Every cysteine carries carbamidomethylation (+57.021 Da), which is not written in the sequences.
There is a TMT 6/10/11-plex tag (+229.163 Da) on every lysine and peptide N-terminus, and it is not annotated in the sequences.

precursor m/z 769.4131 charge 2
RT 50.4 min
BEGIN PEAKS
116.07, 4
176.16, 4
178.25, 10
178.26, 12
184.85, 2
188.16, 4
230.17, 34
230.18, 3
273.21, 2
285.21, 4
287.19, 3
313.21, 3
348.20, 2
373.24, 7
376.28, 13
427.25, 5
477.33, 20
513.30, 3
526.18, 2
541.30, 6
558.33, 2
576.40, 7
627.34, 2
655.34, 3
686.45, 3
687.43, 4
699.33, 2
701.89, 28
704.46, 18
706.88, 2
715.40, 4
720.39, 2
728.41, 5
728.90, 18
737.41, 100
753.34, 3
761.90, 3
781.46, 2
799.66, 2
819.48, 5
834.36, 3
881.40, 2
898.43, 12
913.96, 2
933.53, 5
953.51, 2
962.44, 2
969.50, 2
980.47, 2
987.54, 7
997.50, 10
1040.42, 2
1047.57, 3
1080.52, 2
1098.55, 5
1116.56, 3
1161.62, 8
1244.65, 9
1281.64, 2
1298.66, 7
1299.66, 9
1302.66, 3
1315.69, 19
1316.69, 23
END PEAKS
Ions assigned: [(376.28, "y1 +K"), (477.33, "y2 +T"), (576.40, "y3 +V"), (704.46, "y4 +Q"), (819.48, "y5 +D"), (933.53, "y6 +N"), (1047.57, "y7 +N"), (1161.62, "y8 +N"), (834.36, "b5"), (962.44, "b6 +Q"), (686.45, "y4-H2O"), (687.43, "y4-NH3"), (427.25, "b2-CH4SO"), (541.30, "b3-CH4SO"), (655.34, "b4-CH4SO"), (898.43, "b6-CH4SO"), (997.50, "b7-CH4SO"), (1098.55, "b8-CH4SO"), (737.41, "precursor-CH4SO^2"), (230.17, "intact tag")]
Best candidate: M(+15.99)NNNDQVTK
Est. probability: 99%
PTMs: oxidation on M1; Intensity explained: 53%; Backbone bonds with an ion: 8 of 8; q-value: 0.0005; Measured neutral mass: 1536.812 Da; Residues whose order the peaks leave open: none

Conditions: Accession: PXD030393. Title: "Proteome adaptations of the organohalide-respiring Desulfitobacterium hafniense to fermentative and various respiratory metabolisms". Origin (species): Desulfitobacterium hafniense DCB-2. The protease used was trypsin. Fragment spectra were generated by HCD and measured on Orbitrap Fusion Lumos.